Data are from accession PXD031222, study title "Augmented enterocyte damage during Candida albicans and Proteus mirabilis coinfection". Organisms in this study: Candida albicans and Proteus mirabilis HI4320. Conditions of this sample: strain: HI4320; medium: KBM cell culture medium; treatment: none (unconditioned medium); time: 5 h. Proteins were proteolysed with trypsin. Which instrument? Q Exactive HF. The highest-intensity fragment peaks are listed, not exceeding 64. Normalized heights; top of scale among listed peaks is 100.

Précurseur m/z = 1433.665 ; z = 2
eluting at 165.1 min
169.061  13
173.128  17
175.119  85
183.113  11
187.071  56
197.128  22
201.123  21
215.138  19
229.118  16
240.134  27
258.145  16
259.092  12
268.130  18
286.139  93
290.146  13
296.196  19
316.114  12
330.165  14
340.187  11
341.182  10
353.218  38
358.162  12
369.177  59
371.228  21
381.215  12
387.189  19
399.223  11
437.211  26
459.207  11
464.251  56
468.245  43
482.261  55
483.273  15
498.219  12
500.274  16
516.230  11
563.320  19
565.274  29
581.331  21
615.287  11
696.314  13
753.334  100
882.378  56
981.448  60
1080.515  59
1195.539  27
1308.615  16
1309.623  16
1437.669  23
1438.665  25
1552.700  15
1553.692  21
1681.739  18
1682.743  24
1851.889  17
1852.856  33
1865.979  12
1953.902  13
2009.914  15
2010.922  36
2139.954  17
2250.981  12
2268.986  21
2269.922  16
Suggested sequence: EGVITVEEGTGLEDELDVVEGMQFDR 0.99
Modifications: none
Explained intensity: 71%
Cleavages seen: 19 of 25
Protein match: Chaperonin GroEL (groEL, B4EXE2)
Position in protein: 172-197
Species: Proteus mirabilis
Stretches of unproven order: E1-G2, V6-E8, G9-L12
Peak assignments: 169.06 b2-H2O; 173.13 int(TV-CO); 175.12 y1; 183.11 int(TV-H2O); 187.07 b2; 197.13 int(IT-H2O); 201.12 int(TV); 215.14 int(IT); 229.12 int(VE); 258.15 a3; 259.09 int(EE); 268.13 b3-H2O; 286.14 b3; 290.15 y2; 316.11 int(EEG); 330.17 int(TVE); 358.16 int(VEE); 371.23 a4; 381.22 b4-H2O; 399.22 b4; 437.21 y3; 459.21 int(TVEE); 482.26 b5-H2O; 500.27 b5; 565.27 y4; 581.33 b6-H2O; 696.31 y5; 753.33 y6; 882.38 y7; 981.45 y8; 1080.52 y9; 1195.54 y10; 1308.62 y11; 1309.62 y11 isotope; 1437.67 y12; 1438.67 y12 isotope; 1552.70 y13; 1553.69 y13 isotope; 1681.74 y14; 1682.74 y14 isotope; 2009.91 y18; 2010.92 y18 isotope; 2250.98 y20-NH3